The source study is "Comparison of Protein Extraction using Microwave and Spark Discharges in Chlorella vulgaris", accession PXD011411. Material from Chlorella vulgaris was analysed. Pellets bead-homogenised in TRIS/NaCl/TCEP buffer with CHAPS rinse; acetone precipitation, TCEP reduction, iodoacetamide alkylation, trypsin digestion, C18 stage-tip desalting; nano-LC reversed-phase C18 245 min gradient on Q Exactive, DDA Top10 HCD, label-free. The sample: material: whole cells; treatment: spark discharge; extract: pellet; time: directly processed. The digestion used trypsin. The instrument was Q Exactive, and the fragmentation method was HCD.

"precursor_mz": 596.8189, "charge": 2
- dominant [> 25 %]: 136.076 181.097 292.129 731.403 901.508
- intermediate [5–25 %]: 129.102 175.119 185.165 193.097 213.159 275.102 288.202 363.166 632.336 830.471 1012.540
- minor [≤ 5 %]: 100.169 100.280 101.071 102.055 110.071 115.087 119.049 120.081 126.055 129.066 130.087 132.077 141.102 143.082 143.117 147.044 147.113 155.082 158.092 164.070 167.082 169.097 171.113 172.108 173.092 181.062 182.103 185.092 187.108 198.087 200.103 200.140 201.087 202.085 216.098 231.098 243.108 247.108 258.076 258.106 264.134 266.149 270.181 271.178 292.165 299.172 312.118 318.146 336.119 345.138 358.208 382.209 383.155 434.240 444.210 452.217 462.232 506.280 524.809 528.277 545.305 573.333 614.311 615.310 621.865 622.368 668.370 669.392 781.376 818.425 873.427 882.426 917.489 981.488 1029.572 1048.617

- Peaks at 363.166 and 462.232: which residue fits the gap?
  gap=99.066; residue=valine (V); residue mass=99.068

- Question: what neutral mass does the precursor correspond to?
  1191.623 Da = 2 × (m/z − 1.00728).

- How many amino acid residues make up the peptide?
  10 residues.

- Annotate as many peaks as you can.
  {"y1": 175.12, "y2": 288.20, "y4": 545.31, "y5": 632.34, "y6": 731.40, "y7": 830.47, "y8": 901.51, "y9": 1029.57, "b2": 292.13, "b3": 363.17, "b4": 462.23, "y1-NH3": 158.09, "y2-NH3": 271.18, "y4-NH3": 528.28, "y5-NH3": 615.31, "y9-NH3": 1012.54, "y9-H2O++": 506.28, "b2-NH3": 275.10, "a2": 264.13, "a4": 434.24, "int AV-CO": 143.12, "int VS-H2O": 169.10, "int AV": 171.11, "int QA-CO": 172.11, "int VS": 187.11, "int SQ-H2O": 198.09, "int QA": 200.10, "int SQ": 216.10, "int QE": 258.11, "int AVV": 270.18, "int QAV": 299.17, "int SQE": 345.14, "int VSQE": 444.21, "Imm-Q": 101.07, "Imm-E": 102.06, "Imm-Y": 136.08}

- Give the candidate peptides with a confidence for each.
  YQAVVSQELR (confidence 0.99)